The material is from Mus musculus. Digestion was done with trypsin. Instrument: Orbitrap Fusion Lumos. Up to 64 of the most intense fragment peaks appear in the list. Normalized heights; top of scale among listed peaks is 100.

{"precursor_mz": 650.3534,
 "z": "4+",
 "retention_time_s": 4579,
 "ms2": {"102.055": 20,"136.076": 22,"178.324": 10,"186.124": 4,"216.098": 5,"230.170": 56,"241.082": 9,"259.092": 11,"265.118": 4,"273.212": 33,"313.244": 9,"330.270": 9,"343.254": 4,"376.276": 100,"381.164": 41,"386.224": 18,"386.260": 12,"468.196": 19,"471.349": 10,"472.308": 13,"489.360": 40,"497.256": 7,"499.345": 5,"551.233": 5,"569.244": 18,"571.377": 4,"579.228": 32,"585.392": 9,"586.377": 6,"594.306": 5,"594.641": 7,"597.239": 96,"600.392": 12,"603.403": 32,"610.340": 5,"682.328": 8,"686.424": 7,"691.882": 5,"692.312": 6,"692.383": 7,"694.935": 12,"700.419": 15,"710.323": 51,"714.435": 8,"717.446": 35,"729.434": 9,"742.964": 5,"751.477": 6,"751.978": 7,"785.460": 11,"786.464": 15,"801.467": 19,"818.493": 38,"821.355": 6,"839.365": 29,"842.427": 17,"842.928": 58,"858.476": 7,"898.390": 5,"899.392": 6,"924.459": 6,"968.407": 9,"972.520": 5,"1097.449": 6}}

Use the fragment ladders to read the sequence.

The precursor at m/z 650.3534, charge 4+, has a neutral mass of 2597.384 Da.

y series, read from the C-terminus, beginning at water plus a proton (19.018):
y1 376.276: +357.258 = K(+229.16)
y2 489.360: +113.084 = L/I
y3 603.403: +114.043 = N
y4 717.446: +114.043 = N
y5 818.493: +101.047 = T
From the last y ion to the intact peptide (MH+): 1779.90 = an unresolved gap

Reading from the N-terminal end, the b series starts at a proton (1.007):
b1 381.164: +380.157 = C(+47.98) with the terminal +229.16
b2 468.196: +87.032 = S
b3 597.239: +129.043 = E
b4 710.323: +113.084 = L/I
b5 839.365: +129.042 = E
b6 968.407: +129.042 = E
b7 1097.449: +129.042 = E

The complement of y 818.493 lies 683.46 from b 1097.449: an unresolved gap

These singly charged ions give only part of the sequence: (tmt)-C(triox)SELEEE[683.46]TNNLK(tmt). L = Leu or Ile.

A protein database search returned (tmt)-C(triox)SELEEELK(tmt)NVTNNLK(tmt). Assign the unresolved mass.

683.46 = LK(tmt)NV (calculated 683.453)
Calculated mass 2597.383 Da; observed 2597.384 Da.

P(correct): 90%
Assignments: 376.276 y1, 489.360 y2, 603.403 y3, 717.446 y4, 818.493 y5, 694.935 y8++, 751.477 y9++, 381.164 b1, 468.196 b2, 597.239 b3, 710.323 b4, 839.365 b5, 968.407 b6, 1097.449 b7, 471.349 y2-H2O, 585.392 y3-H2O, 586.377 y3-NH3, 700.419 y4-NH3, 801.467 y5-NH3, 686.424 y8-NH3++, 742.964 y9-NH3++, 579.228 b3-H2O, 692.312 b4-H2O, 821.355 b5-H2O, 569.244 a3, 682.328 a4, 216.098 TN internal, 241.082 EE-H2O internal, 259.092 EE internal, 472.308 K(tmt)N internal, 571.377 K(tmt)NV internal, 600.392 ELK(tmt) internal, 714.435 ELK(tmt)N internal, 729.434 EELK(tmt) internal, 102.055 imm E, 230.170 whole tag, 751.978 y9++ isotope